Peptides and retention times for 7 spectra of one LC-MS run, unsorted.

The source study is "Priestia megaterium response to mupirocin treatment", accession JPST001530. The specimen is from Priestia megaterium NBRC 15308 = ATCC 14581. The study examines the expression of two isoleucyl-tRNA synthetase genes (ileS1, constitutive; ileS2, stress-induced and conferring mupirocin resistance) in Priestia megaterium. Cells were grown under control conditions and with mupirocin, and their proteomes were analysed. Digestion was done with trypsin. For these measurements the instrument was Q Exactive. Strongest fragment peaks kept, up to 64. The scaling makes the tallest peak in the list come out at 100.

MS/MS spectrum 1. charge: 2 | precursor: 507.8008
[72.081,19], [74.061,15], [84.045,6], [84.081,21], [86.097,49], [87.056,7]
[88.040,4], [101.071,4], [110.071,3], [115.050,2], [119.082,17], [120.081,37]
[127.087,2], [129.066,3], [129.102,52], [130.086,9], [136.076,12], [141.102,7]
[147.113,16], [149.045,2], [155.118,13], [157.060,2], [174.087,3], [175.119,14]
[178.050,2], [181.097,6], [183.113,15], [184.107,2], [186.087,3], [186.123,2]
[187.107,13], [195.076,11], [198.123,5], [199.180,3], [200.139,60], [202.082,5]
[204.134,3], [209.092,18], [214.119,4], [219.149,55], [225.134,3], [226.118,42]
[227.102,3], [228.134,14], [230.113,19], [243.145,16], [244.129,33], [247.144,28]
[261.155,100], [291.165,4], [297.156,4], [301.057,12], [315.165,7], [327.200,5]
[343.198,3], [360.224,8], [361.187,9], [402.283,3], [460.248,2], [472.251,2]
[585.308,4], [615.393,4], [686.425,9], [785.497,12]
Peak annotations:
* 200.139 = y(2)-H2O
* 129.102 = y(1)-H2O
* 86.097 = imm L/I
* 84.081 = imm K-NH3
* 72.081 = imm V
* 230.113 = b(2)
* 147.113 = y(1)
* 74.061 = a(1)
* 785.497 = y(7)
* 130.086 = y(1)-NH3
* 87.056 = imm N
* 84.045 = imm Q-NH3
* 101.071 = imm Q
* 343.198 = b(3)
* 460.248 = y(4)
Call: TQILVNQAK
P(correct): 0.90
Elution time: 21.4 minutes

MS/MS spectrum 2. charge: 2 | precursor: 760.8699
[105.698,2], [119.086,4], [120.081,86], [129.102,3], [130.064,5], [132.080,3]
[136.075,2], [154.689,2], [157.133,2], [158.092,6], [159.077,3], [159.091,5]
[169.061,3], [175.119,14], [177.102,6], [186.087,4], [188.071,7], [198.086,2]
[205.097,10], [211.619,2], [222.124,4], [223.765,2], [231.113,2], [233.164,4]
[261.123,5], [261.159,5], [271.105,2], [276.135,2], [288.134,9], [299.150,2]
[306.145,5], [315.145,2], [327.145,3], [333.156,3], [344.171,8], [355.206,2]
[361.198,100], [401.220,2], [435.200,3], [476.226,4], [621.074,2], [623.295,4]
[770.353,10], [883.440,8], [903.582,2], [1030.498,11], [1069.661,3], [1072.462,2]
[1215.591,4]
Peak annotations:
* 361.198 = y(2)
* 120.081 = imm F
* 175.119 = y(1)
* 1030.498 = y(7)
* 770.353 = y(5)
* 205.097 = int. GF
* 288.134 = b(3)-H2O
* 344.171 = y(2)-NH3
* 883.440 = y(6)
* 177.102 = int. GF-CO
* 158.092 = y(1)-NH3
* 159.091 = imm W
* 261.159 = int. FL
* 306.145 = b(3)
* 1215.591 = y(9)
* 233.164 = int. FL-CO
* 476.226 = y(3)
* 186.087 = int. GQ
* 623.295 = y(4)
* 159.077 = b(2)
* 333.156 = int. FGQ
* 276.135 = int. QF
Call: TGFGQFLFFDWR
P(correct): 0.99
Elution time: 106.6 minutes

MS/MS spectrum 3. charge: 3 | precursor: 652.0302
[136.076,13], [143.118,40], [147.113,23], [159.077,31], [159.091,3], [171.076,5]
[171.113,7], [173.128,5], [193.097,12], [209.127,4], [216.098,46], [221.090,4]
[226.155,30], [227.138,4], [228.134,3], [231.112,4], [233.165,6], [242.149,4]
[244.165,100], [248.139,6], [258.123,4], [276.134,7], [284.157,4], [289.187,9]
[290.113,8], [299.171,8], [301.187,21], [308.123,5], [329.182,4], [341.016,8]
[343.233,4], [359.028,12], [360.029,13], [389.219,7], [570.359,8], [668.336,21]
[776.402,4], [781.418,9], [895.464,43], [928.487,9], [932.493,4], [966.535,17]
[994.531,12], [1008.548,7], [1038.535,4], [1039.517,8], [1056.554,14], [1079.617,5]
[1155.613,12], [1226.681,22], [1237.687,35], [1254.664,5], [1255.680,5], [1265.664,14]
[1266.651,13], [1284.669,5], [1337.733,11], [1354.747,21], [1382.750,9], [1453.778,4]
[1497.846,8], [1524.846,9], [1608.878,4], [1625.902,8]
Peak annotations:
* 244.165 = y(2)
* 216.098 = b(3)
* 1237.687 = y(11)
* 159.077 = b(2)
* 226.155 = y(2)-H2O
* 147.113 = y(1)
* 668.336 = int. PVRAED
* 301.187 = a(4)
* 570.359 = y(5)
* 1497.846 = y(13)
* 1625.902 = y(14)
* 299.171 = int. GIQ
* 389.219 = int. IQF
* 1608.878 = y(14)-NH3
* 329.182 = b(4)
* 227.138 = y(2)-NH3
* 242.149 = int. AGI
* 343.233 = y(3)
Call: SAGIQFIPVRAEDINVPK
P(correct): 0.99
Elution time: 75.4 minutes

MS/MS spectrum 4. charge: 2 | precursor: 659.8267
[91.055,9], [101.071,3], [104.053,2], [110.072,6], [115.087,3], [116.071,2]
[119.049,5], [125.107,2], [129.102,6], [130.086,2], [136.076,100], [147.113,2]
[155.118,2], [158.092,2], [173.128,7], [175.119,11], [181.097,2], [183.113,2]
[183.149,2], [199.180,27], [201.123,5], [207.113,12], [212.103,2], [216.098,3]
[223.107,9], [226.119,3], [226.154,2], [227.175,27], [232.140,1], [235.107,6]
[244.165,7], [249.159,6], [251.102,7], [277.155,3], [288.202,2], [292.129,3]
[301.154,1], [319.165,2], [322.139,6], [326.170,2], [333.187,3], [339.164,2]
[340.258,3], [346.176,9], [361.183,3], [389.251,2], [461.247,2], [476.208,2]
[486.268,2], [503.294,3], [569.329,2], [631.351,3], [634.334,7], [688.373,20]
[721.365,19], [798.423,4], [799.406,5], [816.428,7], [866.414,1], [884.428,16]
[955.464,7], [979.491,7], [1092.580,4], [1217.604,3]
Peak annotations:
* 136.076 = imm Y
* 721.365 = y(6)
* 884.428 = y(7)
* 207.113 = int. YA-CO
* 175.119 = y(1)
* 346.176 = b(3)-H2O
* 223.107 = int. SY-CO
* 634.334 = y(5)
* 173.128 = a(2)
* 251.102 = int. SY
* 955.464 = y(8)
* 322.139 = int. SYA
* 235.107 = int. YA
* 201.123 = b(2)
* 503.294 = y(4)
* 361.183 = y(6)++
* 216.098 = int. NT
* 158.092 = y(1)-NH3
* 104.053 = imm M
* 486.268 = y(4)-NH3
* 183.113 = b(2)-H2O
* 288.202 = y(2)
* 389.251 = y(3)
* 866.414 = y(7)-H2O
Call: LSYAYSMNTLR
P(correct): 0.99
Another precursor seems to contribute: ILLYQGGIQTGR/2 at m/z 659.88, with b(2) 227.175, y(2) 232.140, y(3) 333.187, b(3) 340.258, y(4) 461.247, y(6) 631.351, y(7) 688.373, y(8) 816.428, y(9) 979.491, y(10) 1092.580
Elution time: 56.4 minutes

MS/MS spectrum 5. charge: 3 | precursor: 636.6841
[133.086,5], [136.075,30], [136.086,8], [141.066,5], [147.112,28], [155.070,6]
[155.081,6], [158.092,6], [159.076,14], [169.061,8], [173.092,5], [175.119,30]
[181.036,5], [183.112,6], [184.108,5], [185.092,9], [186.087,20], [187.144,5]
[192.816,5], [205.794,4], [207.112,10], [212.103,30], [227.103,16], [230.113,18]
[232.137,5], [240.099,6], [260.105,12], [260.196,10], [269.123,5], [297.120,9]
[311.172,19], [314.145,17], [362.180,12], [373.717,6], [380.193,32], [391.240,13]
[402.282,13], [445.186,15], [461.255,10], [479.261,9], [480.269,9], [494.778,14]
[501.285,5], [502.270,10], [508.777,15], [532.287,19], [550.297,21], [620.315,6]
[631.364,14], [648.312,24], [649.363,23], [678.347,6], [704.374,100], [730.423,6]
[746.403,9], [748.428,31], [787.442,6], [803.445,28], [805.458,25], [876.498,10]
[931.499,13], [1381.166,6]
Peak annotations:
* 704.374 = y(6)
* 380.193 = b(3)
* 748.428 = b(7)
* 212.103 = int. GAT-H2O
* 147.112 = y(1)
* 803.445 = y(7)
* 805.458 = b(8)
* 649.363 = b(6)
* 550.297 = b(5)
* 186.087 = int. GQ
* 532.287 = b(5)-H2O
* 230.113 = int. GAT
* 314.145 = int. GQQ
* 445.186 = int. GQQM
* 508.777 = b(11)-H2O++
* 631.364 = b(6)-H2O
* 159.076 = int. TG
* 391.240 = y(3)
* 931.499 = y(9)
* 362.180 = b(3)-H2O
* 260.105 = int. QM
* 260.196 = y(2)
* 461.255 = b(4)-H2O
* 502.270 = y(4)-NH3
* 876.498 = b(9)
* 480.269 = b(10)-H2O++
* 479.261 = b(4)
* 730.423 = b(7)-H2O
* 158.092 = int. GQ-CO
* 155.081 = int. AT-H2O
* 787.442 = b(8)-H2O
* 501.285 = y(4)-H2O
* 141.066 = int. TG-H2O
* 173.092 = int. AT
Call: ELHVAVVGATGAVGQQMIK
P(correct): 0.99
Elution time: 60.4 minutes

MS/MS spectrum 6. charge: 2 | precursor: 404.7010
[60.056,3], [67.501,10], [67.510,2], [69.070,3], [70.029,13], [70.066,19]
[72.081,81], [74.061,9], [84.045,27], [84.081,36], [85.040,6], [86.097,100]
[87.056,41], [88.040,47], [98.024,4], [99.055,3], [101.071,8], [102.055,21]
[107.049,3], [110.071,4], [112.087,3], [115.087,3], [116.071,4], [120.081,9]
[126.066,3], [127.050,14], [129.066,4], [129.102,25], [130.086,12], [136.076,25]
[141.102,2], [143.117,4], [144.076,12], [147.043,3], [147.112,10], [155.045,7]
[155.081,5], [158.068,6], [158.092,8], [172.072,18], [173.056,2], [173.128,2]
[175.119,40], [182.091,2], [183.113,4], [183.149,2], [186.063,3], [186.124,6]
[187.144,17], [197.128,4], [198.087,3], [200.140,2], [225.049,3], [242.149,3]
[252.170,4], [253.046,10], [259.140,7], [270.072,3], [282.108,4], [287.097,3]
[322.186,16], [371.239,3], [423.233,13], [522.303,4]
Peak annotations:
* 72.081 = imm V
* 88.040 = imm D
* 87.056 = a(1)
* 175.119 = y(1)
* 172.072 = b(2)
* 322.186 = y(2)
* 423.233 = y(3)
* 144.076 = a(2)
* 120.081 = imm F
* 74.061 = imm T
* 158.092 = y(1)-NH3
* 155.045 = b(2)-NH3
* 522.303 = y(4)
* 270.072 = b(3)-NH3
* 112.087 = imm R-NH3
* 287.097 = b(3)
Call: NGDVTFR
P(correct): 0.98
Elution time: 19.7 minutes

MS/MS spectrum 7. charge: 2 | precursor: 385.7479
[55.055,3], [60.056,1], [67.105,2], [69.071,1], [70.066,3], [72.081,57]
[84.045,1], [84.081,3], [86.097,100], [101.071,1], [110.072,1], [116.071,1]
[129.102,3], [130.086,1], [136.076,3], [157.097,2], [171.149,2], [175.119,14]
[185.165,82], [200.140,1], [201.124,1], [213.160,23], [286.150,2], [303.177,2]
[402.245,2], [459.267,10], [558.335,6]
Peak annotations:
* 86.097 = imm L/I
* 185.165 = a(2)
* 72.081 = imm V
* 213.160 = b(2)
* 175.119 = y(1)
* 459.267 = y(4)
* 558.335 = y(5)
* 129.102 = int. VG-CO
* 303.177 = y(2)
* 286.150 = y(2)-NH3
* 157.097 = int. VG
* 402.245 = y(3)
* 84.045 = imm Q-NH3
* 101.071 = imm Q
Call: LVVGVQR
P(correct): 0.99
Elution time: 23.2 minutes